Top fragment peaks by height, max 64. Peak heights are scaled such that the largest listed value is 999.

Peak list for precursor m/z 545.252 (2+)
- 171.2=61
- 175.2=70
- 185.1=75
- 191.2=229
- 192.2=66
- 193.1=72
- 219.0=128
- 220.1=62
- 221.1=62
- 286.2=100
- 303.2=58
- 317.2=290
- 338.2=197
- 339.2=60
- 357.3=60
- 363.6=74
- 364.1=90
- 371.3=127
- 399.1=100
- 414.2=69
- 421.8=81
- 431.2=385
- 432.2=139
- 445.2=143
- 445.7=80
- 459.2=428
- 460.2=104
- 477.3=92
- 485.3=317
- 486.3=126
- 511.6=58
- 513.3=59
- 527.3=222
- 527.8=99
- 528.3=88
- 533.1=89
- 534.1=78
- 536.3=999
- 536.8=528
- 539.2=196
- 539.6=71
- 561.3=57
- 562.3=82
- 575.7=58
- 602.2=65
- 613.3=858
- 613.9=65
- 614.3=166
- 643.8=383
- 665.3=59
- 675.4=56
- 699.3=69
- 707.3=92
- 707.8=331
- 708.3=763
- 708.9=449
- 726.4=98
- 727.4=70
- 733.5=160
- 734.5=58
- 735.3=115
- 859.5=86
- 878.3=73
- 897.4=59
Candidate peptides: {"EAYIQM[+15.9949]YR": "99%"}
Elemental formula: C48H72N12O15S | Monoisotopic mass: 1088.4961 Da | Intensity explained: 35% | Cleavages seen: 6 of 7 | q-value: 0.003 | From protein: PSI-F (AB1Y20_001392, A0AB34KCF5) | Residues: 114-121
Peaks accounted for:
y1	175.2
y2	338.2
b3	364.1
y6++	445.2
b4-H2O	459.2
b4-H2O iso1	460.2
b4	477.3
y3	485.3
y3 iso1	486.3
precursor-H2O++	536.3
y4	613.3
y5	726.4
b6-NH3	735.3
b7-H2O	897.4

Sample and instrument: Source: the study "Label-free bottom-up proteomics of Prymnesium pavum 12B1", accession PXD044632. The biological source of the sample is Prymnesium parvum. The sample: strain: 12B1; material: lyophilized cell pellet; extract: tryptic peptides (urea/SDS lysate). The proteins were cleaved with trypsin. Setup: Orbitrap Fusion, CID. MS2 resolution: low (0.5 m/z tolerance).